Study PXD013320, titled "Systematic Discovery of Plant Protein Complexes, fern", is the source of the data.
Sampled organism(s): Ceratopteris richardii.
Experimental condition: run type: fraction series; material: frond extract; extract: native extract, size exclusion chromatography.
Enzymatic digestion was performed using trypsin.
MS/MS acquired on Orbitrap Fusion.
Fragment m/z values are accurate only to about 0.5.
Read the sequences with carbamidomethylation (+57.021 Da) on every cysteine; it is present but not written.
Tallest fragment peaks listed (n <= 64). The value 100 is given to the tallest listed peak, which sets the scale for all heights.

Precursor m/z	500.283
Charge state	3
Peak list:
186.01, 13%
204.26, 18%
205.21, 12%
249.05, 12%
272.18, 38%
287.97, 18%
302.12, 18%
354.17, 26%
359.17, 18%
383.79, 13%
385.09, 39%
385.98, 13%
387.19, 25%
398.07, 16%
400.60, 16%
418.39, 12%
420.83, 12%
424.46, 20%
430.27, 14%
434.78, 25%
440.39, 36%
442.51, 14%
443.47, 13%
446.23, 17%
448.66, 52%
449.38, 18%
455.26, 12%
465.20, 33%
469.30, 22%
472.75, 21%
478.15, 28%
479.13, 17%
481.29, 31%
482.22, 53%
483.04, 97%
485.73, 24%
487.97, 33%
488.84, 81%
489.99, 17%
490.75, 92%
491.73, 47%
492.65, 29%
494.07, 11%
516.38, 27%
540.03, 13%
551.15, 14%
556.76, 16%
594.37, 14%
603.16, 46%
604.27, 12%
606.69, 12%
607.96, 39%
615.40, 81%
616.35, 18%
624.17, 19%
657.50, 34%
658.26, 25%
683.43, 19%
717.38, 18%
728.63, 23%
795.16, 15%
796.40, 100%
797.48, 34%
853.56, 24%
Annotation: 287.97 is y(2) | 387.19 is y(3) | 516.38 is y(4) | 603.16 is y(5) | 483.04 is y(8)++ | 551.15 is y(9)++ | 607.96 is y(10)++ | 657.50 is y(11)++ | 186.01 is b(2) | 398.07 is b(4) | 448.66 is b(8)++ | 556.76 is b(10)++ | 604.27 is y(5) isotope
Putative peptide: ANVLHTFLSEVIR (99%)
Modifications: none
Elemental formula: C68H111N19O19
Bonds covered: 8 of 12
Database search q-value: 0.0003
From protein: SET domain-containing protein (KP509_21G023200, A0A8T2SA18)
Residues the ladder does not order: A1-N2, T6-L8, I12-R13